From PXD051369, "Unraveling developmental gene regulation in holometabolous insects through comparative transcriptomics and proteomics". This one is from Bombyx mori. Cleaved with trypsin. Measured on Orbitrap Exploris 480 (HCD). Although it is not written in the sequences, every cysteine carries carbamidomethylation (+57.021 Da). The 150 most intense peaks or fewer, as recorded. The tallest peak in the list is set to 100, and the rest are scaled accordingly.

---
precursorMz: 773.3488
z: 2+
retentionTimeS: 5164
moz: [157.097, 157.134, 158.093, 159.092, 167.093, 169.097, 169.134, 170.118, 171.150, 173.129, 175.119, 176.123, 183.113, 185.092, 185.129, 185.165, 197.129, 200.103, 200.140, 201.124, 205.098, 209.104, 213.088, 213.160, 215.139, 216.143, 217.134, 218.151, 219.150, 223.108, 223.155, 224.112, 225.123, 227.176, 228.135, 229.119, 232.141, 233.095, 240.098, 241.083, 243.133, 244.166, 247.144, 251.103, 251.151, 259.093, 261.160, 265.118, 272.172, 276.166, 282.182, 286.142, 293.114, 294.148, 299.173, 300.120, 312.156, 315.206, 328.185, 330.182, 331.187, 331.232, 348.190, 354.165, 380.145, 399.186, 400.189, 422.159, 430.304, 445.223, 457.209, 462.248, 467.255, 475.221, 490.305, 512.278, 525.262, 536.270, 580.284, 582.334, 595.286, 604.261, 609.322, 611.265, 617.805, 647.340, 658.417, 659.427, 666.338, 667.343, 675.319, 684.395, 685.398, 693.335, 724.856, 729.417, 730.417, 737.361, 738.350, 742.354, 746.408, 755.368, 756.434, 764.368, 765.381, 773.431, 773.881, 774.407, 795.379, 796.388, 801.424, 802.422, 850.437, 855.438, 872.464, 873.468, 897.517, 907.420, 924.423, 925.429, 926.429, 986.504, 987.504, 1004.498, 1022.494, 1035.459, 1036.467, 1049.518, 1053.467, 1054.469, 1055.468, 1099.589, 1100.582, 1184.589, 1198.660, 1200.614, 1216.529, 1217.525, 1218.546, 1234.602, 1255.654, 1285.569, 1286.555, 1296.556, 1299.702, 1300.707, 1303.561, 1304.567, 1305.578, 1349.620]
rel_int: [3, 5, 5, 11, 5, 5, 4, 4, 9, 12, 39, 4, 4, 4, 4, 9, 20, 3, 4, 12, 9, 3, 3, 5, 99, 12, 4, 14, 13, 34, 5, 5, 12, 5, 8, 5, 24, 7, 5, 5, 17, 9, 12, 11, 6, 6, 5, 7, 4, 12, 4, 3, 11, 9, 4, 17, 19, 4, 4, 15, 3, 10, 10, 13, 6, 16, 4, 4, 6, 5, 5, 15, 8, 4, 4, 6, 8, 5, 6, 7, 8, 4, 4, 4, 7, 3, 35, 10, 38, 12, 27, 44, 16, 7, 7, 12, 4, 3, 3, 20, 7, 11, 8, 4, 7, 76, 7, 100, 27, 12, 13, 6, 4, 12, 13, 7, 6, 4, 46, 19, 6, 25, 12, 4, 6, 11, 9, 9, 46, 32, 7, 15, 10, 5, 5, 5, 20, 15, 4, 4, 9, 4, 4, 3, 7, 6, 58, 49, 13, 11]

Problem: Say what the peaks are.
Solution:
y1: 175.119
y2: 276.166
y3: 462.248
y4: 609.322
y5: 666.338
y6: 795.379
y7: 924.423
y8: 1053.467
y9: 1216.529
y10: 1303.561
b2: 243.133
y1-NH3: 158.093
y3-NH3: 445.223
y8-H2O: 1035.459
b2-H2O: 225.123
b3-H2O: 312.156
b4-H2O: 475.221
b5-H2O: 604.261
a2: 215.139
SYE internal: 380.145
YEE internal: 422.159
Imm-W: 159.092
y1+i: 176.123
a2+i: 216.143
y5+i: 667.343
y6+i: 796.388
y7+i: 925.429
y7+2i: 926.429
y8-H2O+i: 1036.467
y8+i: 1054.469
y8+2i: 1055.468
y9+i: 1217.525
y10+i: 1304.567
y10+2i: 1305.578

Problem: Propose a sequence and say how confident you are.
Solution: EISYEEEGFWTR [high]
Looks chimeric with: FVTVLNAGENNIVR, charge 2, m/z 773.42; its peaks: b2 247.144, b3 348.190, y7 801.424, y8 872.464, y9 986.504, y10 1099.589, y11 1198.660, y12 1299.702